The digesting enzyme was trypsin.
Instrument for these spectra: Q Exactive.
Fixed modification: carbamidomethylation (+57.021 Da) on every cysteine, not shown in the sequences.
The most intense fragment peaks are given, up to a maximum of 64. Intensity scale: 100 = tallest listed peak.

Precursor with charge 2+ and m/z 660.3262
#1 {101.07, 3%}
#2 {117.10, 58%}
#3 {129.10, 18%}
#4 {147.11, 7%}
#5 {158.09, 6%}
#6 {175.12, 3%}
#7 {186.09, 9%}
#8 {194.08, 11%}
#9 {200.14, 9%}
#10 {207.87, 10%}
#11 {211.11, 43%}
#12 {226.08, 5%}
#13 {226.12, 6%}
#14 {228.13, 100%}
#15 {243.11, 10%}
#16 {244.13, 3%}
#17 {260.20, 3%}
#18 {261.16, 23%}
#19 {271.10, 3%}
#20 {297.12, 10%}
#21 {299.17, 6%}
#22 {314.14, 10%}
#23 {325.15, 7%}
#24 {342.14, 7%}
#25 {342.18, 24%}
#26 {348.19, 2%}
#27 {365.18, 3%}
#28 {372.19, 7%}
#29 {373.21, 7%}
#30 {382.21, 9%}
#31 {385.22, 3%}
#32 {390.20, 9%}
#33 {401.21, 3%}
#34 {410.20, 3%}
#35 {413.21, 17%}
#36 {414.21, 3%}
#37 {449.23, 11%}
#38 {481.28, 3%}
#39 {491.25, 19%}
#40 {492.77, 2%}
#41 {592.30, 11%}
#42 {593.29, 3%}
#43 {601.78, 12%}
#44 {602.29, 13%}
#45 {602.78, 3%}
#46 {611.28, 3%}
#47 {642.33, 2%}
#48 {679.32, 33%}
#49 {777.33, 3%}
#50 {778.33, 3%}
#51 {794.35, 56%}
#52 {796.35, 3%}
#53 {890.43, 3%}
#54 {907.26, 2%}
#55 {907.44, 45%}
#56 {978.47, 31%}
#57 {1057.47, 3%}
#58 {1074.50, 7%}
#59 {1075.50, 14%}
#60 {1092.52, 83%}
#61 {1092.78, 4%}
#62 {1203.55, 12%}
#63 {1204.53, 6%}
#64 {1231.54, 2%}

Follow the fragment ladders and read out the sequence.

Precursor (2+) at m/z 660.3262: neutral mass 1318.638 Da.

From the C-terminus, the y series, with water plus one proton (19.018) as its origin:
y1 147.11: +128.09 = K
y2 261.16: +114.05 = N
y3 390.20: +129.04 = E
y4 491.25: +101.05 = T
y5 592.30: +101.05 = T
y6 679.32: +87.02 = S
y7 794.35: +115.03 = D
y8 907.44: +113.09 = L/I
y9 978.47: +71.03 = A
y10 1092.52: +114.05 = N
Going from the last y ion to the whole peptide (MH+): 227.13 = possibly A + R, or L/I + N, or Q + V

Here is the b series, read from the N-terminus and starting from a proton (1.007):
b2 228.13: +227.12 = possibly A + R, or L/I + N, or Q + V
b3 342.18: +114.05 = N
b4 413.21: +71.03 = A

Together the steps give {227.12}NALDSTTENK, with each open stretch written as its mass. L = Leu or Ile.

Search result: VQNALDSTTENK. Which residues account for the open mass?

227.12 = VQ (calculated 227.127)
Whole peptide: calculated 1318.636 Da, measured 1318.638.

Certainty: confident, 99%
Annotation:
101.07	imm Q
129.10	y1-H2O
147.11	y1
158.09	internal NA-CO
186.09	internal NA
200.14	a2
211.11	b2-NH3
228.13	b2
243.11	internal QN
244.13	y2-NH3
261.16	y2
299.17	internal NAL
314.14	internal QNA
325.15	b3-NH3
342.18	b3
372.19	y3-H2O
385.22	a4
390.20	y3
413.21	b4
491.25	y4
592.30	y5
601.78	y11-H2O^2+
602.29	y11-H2O^2+ 13C
679.32	y6
777.33	y7-NH3
794.35	y7
907.44	y8
978.47	y9
1074.50	y10-H2O
1075.50	y10-NH3
1092.52	y10
1203.55	y11-NH3